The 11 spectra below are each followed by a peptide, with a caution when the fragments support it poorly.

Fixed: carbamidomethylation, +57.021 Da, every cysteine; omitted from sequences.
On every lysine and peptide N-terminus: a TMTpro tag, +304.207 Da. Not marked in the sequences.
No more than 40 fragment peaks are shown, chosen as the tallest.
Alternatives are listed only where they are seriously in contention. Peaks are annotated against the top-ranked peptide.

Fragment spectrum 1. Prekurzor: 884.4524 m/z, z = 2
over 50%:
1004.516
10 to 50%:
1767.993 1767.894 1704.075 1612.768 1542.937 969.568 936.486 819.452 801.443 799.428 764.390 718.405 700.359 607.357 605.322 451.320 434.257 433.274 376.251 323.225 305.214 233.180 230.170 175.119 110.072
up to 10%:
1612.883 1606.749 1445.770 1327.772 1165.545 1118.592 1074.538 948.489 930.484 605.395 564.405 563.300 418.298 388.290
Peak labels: y1 +R 175.119 | y5 607.357 | y10 1004.516 | b1 +A 376.251 | b4 +SWD 764.390 | precursor 1767.894 | whole tag 305.214
Proposed peptide: ASWDPAGGDVLGYR
Assignment confidence: fairly confident, 90%
Precursor mass error: -0.6 ppm | Intensity explained: 32% | Precursor neutral mass: 1766.890 Da | Order taken from the database: S2-D4, P5-D9, V10-Y13

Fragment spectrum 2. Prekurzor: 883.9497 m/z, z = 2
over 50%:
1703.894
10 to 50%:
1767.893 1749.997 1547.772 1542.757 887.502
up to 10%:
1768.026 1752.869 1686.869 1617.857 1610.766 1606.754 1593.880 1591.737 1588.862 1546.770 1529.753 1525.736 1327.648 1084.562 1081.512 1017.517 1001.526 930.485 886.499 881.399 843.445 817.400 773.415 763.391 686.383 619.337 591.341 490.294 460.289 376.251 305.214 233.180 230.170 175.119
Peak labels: y1 +R 175.119 | y4 +TLA 460.289 | y6 +PE 686.383 | y7 +S 773.415 | y8 +I 886.499 | y9 +D 1001.526 | b1 +A 376.251 | b2 +N 490.294 | b3 +E 619.337 | b5 +M[+15.9949]D 881.399 | b7 +IS 1081.512 | y10-CH4SO 1084.562 | y12-CH4SO 1327.648 | b5-CH4SO 817.400 | b6-CH4SO 930.485 | b7-CH4SO 1017.517 | a3 591.341 | whole tag 305.214
Proposed peptide: ANEM[+15.9949]DISPETLAR
Assignment confidence: fairly confident, 90%
Precursor mass error: +0.4 ppm | Intensity explained: 22% | Precursor neutral mass: 1765.885 Da | Order taken from the database: P8-E9, T10-A12

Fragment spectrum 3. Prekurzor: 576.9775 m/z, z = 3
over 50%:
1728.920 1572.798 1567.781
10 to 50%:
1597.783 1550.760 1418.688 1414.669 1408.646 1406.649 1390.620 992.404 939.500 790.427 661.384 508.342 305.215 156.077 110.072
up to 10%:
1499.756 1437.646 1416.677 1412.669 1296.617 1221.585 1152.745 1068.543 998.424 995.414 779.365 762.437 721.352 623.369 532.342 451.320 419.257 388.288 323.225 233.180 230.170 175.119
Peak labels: y1 +K 451.320 | y2 +G 508.342 | y3 +D 623.369 | y5 +CR 939.500 | y6 +E 1068.543 | b1 +N 419.257 | b2 +L 532.342 | b3 +E 661.384 | b4 +E 790.427 | b7 +CRD 1221.585 | y4-NH3 762.437 | precursor 1728.920 | whole tag 305.215
Proposed peptide: NLEECRDGK
Assignment confidence: fairly confident, 90%
Precursor mass error: -0.9 ppm | Intensity explained: 31% | Precursor neutral mass: 1727.911 Da | Order taken from the database: C5-R6

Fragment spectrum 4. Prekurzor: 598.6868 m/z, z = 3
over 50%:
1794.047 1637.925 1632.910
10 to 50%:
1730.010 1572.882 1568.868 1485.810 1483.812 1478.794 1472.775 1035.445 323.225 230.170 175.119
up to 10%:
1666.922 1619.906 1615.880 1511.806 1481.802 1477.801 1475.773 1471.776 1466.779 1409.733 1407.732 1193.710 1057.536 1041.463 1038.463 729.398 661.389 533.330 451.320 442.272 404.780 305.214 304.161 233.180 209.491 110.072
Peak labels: y1 +R 175.119 | y6 729.398 | y9 +AQE 1057.536 | b2^2+ +KA 404.780 | b4^2+ +QE 533.330 | b5 +Q 1193.710 | b6^2+ +Q 661.389 | precursor 1794.047 | whole tag 305.214
Proposed peptide: KAQEQQQIGR
Assignment confidence: fairly confident, 90%
Precursor mass error: -1.1 ppm | Intensity explained: 24% | Precursor neutral mass: 1793.039 Da | Order taken from the database: Q3-E4, Q7-G9

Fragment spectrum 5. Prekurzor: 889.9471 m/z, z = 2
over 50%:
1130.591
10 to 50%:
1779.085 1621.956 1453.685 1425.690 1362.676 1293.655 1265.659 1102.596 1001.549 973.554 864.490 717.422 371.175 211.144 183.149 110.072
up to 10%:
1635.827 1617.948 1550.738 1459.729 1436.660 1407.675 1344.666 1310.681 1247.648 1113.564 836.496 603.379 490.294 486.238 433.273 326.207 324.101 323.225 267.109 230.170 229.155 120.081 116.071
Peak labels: y1 +P 116.071 | y2 +L 229.155 | y3 +P 326.207 | y4 +C 486.238 | b1 +Q 433.273 | b2 +G 490.294 | b3 +I 603.379 | b4 +N 717.422 | b5 +F 864.490 | b6 +H 1001.549 | b7 +E 1130.591 | b8 +Y 1293.655 | b9 +C 1453.685 | b10 +P 1550.738 | y2-H2O 211.144 | b7-NH3 1113.564 | b9-NH3 1436.660 | a5 836.496 | a6 973.554 | a7 1102.596 | a8 1265.659 | a9 1425.690 | internal HE 267.109 | internal YC 324.101 | internal CPL 371.175 | immonium H 110.072 | immonium F 120.081
Proposed peptide: QGINFHEYCPLP
Assignment confidence: confident, 99%
Precursor mass error: +0.8 ppm | Intensity explained: 79% | Precursor neutral mass: 1777.880 Da | Order taken from the database: none

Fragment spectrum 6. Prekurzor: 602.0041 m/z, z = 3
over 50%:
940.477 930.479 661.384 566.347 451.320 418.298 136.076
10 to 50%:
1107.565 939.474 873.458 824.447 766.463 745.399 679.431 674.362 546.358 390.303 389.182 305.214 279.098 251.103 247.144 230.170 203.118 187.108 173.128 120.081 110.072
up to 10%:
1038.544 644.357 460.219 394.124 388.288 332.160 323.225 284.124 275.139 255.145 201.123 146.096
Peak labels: y1 +K 451.320 | y2 +D 566.347 | y3 +L 679.431 | y4 +S 766.463 | b1 +I 418.298 | b2 +Q 546.358 | b3 +D 661.384 | b4 +Y 824.447 | b5 +D 939.474 | b6 +V 1038.544 | b3-NH3 644.357 | b7-H2O 1107.565 | a1 390.303 | internal SL-CO 173.128 | internal VS 187.108 | internal SL 201.123 | internal DY-CO 251.103 | internal DY 279.098 | internal DYD 394.124 | immonium Y 136.076 | whole tag 305.214
Proposed peptide: IQDYDVSLDK
Assignment confidence: confident, 99%
Precursor mass error: -0.4 ppm | Intensity explained: 65% | Precursor neutral mass: 1802.990 Da | Order taken from the database: none

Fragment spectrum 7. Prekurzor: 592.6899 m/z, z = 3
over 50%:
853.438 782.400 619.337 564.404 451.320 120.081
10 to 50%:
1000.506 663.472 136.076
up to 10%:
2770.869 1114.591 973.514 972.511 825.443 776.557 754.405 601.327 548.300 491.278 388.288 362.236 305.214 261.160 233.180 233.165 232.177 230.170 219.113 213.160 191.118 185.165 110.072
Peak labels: y1 +K 451.320 | y2 +L 564.404 | y3 +V 663.472 | y4 +I 776.557 | b1 +G 362.236 | b2 +E 491.278 | b3 +G 548.300 | b4 +A 619.337 | b5 +Y 782.400 | b6 +A 853.438 | b7 +F 1000.506 | b4-H2O 601.327 | a5 754.405 | a6 825.443 | a7 972.511 | internal IV-CO 185.165 | internal AF-CO 191.118 | internal IV 213.160 | internal AF 219.113 | internal FI-CO 233.165 | internal FI 261.160 | immonium F 120.081 | immonium Y 136.076 | whole tag 305.214
Proposed peptide: GEGAYAFIVLK
Assignment confidence: confident, 99%
Precursor mass error: +0.0 ppm | Intensity explained: 97% | Precursor neutral mass: 1775.048 Da | Order taken from the database: none

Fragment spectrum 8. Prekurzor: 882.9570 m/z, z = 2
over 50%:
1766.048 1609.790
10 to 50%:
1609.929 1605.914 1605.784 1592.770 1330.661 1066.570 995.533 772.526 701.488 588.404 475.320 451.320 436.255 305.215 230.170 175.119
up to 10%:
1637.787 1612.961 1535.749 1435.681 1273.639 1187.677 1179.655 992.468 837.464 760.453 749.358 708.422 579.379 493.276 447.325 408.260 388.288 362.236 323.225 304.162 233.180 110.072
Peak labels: y1 +R 175.119 | b1 +M 436.255 | b2 +G 493.276 | a1 408.260 | whole tag 305.215
Proposed peptide: MGPALSQGMGAGLDR
Assignment confidence: tentative, 60%
Precursor neutral mass: 1763.899 Da

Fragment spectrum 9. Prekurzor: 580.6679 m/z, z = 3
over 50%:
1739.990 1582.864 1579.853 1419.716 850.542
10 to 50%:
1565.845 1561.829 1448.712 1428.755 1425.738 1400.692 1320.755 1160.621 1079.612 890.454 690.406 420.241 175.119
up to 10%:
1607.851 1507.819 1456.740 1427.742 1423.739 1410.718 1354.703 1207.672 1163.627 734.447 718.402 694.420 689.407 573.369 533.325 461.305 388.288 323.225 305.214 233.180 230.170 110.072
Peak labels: y1 +R 175.119 | y5 850.542 | y8 +GGD 1079.612 | y9 +Q 1207.672 | y10 +I 1320.755 | b1 +D 420.241 | b2 +I 533.325 | b4 +QG 718.402 | b6 +GD 890.454 | y4-NH3 734.447 | a4 690.406 | precursor 1739.990 | whole tag 305.214
Proposed peptide: DIQGGDVGSKR
Assignment confidence: confident, 99%
Precursor mass error: -0.2 ppm | Intensity explained: 40% | Precursor neutral mass: 1738.982 Da | Order taken from the database: G5-D6, V7-K10

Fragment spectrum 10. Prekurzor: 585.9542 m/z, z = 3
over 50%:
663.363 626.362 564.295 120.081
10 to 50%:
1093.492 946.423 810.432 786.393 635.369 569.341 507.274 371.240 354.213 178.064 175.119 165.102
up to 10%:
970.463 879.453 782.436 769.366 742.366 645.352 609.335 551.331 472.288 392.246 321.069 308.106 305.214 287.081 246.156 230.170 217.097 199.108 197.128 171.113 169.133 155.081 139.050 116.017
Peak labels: y1 +R 175.119 | y3 +PV 371.240 | y4 +T 472.288 | y5 +P 569.341 | y6 +G 626.362 | y7 +C 786.393 | y8 +C 946.423 | y9 +F 1093.492 | b1 +S 392.246 | b2 +D 507.274 | b3 +G 564.295 | b4 +V 663.363 | b5 +F 810.432 | b6 +C 970.463 | y3-NH3 354.213 | y5-H2O 551.331 | y6-NH3 609.335 | y7-NH3 769.366 | b4-H2O 645.352 | a4 635.369 | a5 782.436 | internal GP 155.081 | internal PV-CO 169.133 | internal PT-CO 171.113 | internal PV 197.128 | internal PT 199.108 | internal FC 308.106 | internal CC 321.069 | immonium F 120.081 | whole tag 305.214
Proposed peptide: SDGVFCCGPTPVR
Assignment confidence: confident, 99%
Precursor mass error: +0.2 ppm | Intensity explained: 92% | Precursor neutral mass: 1754.841 Da | Order taken from the database: P11-V12

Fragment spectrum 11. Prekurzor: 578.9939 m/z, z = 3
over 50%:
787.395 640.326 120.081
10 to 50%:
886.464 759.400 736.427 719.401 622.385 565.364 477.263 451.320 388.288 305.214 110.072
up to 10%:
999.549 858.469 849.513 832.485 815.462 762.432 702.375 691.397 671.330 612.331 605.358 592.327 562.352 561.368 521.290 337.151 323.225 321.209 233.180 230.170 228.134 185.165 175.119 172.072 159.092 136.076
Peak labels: y1 +K 451.320 | y2 +N 565.364 | y3 +G 622.385 | y4 +N 736.427 | y5 +L 849.513 | b2 +GD 477.263 | b3 +Y 640.326 | b4 +F 787.395 | b5 +V 886.464 | b6 +L 999.549 | y3-NH3 605.358 | y4-NH3 719.401 | y5-NH3 832.485 | a3 612.331 | a4 759.400 | a5 858.469 | internal NG 172.072 | internal LN 228.134 | immonium F 120.081 | immonium Y 136.076 | whole tag 305.214
Proposed peptide: GDYFVLNGNK
Assignment confidence: confident, 99%
Precursor mass error: +0.1 ppm | Intensity explained: 82% | Precursor neutral mass: 1733.960 Da | Order taken from the database: G1-D2

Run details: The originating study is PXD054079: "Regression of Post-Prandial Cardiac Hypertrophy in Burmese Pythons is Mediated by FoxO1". Sample from Python bivittatus. Protease used: trypsin. Mass spectrometer used: Q Exactive HF-X. Charge deconvolution was applied to those fragments whose charge was readable.